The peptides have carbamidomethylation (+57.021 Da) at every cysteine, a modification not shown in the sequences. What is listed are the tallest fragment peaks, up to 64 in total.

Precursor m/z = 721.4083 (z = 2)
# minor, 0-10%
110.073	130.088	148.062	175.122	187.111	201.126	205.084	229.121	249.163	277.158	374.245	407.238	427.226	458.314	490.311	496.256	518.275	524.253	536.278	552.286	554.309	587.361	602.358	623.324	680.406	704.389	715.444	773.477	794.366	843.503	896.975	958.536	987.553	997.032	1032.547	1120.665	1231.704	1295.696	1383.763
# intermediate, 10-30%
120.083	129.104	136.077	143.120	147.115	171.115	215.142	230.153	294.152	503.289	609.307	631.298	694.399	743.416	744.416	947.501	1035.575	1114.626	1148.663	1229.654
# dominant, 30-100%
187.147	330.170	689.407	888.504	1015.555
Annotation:
147.115: y1 +K
294.152: y2 +M[Oxidation]
407.238: y3 +L
554.309: y4 +F
773.477: b7
888.504: b8 +D
1035.575: b9 +F
1148.663: b10 +L
1295.696: b11 +M[Oxidation]
129.104: y1-H2O
130.088: y1-NH3
230.153: y2-CH4SO
490.311: y4-CH4SO
1231.704: b11-CH4SO
1120.665: a10
689.407: precursor-CH4SO++
120.083: imm F
136.077: imm Y
Leading candidate: RIALYGVDFLM[Oxidation]K, probability 0.90
PTMs: oxidation on M11
Calculated mass: 1440.7799 Da
Mass error: +15.3 ppm
Bond coverage: 5 of 11
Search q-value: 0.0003
Protein match: Formate acetyltransferase (pflB, A0AAW9KBM5)
Organism: Carnobacterium maltaromaticum
Observed mass: 1440.802 Da
Order taken from the database: R1-V7
Probable co-eluting peptide: VAVTGQSHGPELGETIELLGR [z=3] - b2 171.115, y1 175.122, y4 458.314, y5 587.361, y9 987.553, y13 1383.763

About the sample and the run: Sample conditions: material: bacterial cells; medium: meat simulation medium; time: exponential growth phase. Protease used: trypsin. The instrument in this experiment was Q Exactive HF-X; ions were fragmented by HCD.